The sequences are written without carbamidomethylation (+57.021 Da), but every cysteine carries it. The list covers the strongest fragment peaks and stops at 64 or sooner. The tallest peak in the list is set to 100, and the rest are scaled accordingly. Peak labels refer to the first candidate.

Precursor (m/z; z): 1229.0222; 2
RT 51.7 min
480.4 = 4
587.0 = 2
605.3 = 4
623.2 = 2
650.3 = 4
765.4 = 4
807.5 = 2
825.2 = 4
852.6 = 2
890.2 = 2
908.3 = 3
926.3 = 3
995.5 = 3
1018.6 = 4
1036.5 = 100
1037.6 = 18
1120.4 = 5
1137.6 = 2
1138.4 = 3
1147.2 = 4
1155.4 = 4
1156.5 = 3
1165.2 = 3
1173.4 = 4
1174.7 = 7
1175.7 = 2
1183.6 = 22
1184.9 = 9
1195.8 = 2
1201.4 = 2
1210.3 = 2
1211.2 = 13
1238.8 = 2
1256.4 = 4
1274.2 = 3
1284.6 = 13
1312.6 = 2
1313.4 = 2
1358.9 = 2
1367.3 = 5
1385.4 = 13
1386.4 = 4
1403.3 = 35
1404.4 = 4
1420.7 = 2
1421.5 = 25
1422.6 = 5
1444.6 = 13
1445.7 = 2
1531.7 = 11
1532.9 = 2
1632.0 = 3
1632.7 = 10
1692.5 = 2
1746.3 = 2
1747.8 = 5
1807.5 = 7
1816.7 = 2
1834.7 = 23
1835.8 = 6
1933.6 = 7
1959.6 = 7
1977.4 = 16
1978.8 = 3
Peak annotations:
  480.4 y3
  650.3 y5
  765.4 y6
  852.6 y7
  1036.5 y9
  1183.6 y10
  1284.6 y11
  1444.6 y12
  1531.7 y13
  1632.7 y14
  1747.8 y15
  1834.7 y16
  1933.6 y17
  623.2 b6
  825.2 b8
  926.3 b9
  1173.4 b11
  1421.5 b13
  1692.5 b16
  1807.5 b17
  1816.7 y16-H2O
  605.3 b6-H2O
  908.3 b9-H2O
  995.5 b10-H2O
  1155.4 b11-H2O
  1256.4 b12-H2O
  1403.3 b13-H2O
  1959.6 b19-H2O
  1037.6 y9 M+1
  1156.5 b11-H2O M+1
  1404.4 b13-H2O M+1
  1422.6 b13 M+1
  1445.7 y12 M+1
  1532.9 y13 M+1
  1835.8 y16 M+1
Best candidate: SMSSMVSDTSCTFPSSDGIFWK (confident)
PTMs: only the fixed ones
Molecular formula: C105H157N25O37S3
Monoisotopic mass: 2456.0334 Da
Share of listed intensity explained: 75%
Bond coverage: 13 of 21
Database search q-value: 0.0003
Precursor neutral mass: 2456.030 Da
Order not fixed by the main ion series: S1-M5, P14-S15, G18-I19, F20-K22

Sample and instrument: The proteins were cleaved with trypsin. Tandem mass spectra were obtained on LTQ Orbitrap by means of CID fragmentation. Low-resolution MS/MS; allow 0.5 m/z on fragment masses.